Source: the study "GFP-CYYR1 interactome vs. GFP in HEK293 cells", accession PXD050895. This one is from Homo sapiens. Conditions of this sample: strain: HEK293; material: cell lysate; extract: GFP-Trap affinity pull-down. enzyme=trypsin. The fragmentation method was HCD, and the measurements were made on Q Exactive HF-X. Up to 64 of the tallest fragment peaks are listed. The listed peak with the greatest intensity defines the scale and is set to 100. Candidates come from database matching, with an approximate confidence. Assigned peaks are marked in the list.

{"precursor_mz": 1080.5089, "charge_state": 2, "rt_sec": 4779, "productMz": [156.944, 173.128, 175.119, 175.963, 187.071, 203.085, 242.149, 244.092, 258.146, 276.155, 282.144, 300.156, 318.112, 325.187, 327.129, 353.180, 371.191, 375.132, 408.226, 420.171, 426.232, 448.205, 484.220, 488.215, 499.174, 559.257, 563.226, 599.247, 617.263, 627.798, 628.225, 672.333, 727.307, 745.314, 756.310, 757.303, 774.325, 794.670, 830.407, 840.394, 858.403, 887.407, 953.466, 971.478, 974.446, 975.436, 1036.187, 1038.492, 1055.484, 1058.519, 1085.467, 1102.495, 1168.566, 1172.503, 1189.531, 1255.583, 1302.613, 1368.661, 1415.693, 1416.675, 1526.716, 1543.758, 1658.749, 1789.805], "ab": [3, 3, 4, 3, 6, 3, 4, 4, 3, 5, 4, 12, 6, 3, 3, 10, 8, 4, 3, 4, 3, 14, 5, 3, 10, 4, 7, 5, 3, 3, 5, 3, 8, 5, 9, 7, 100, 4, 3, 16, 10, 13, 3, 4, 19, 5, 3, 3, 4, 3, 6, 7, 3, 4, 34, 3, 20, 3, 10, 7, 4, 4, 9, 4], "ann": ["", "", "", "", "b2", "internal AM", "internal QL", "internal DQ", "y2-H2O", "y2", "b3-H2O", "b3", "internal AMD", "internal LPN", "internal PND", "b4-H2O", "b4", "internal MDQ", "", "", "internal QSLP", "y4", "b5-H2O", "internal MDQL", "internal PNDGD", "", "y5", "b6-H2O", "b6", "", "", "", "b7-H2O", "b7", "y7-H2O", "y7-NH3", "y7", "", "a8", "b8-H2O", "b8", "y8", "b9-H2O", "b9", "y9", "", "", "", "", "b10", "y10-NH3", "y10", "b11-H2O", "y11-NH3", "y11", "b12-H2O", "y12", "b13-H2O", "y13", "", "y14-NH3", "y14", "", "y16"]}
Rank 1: EGIAMDQLLSQSLPNDGDEK
Match probability: 0.99
Formula: C89H146N24O36S
Calculated monoisotopic mass: 2159.0052 Da
Mass error: -0.9 ppm
Matched intensity: 86%
Cleavages seen: 14 of 19
Stretches of unproven order: E1-G2, M5-D6, P14-N15, G17-D18, E19-K20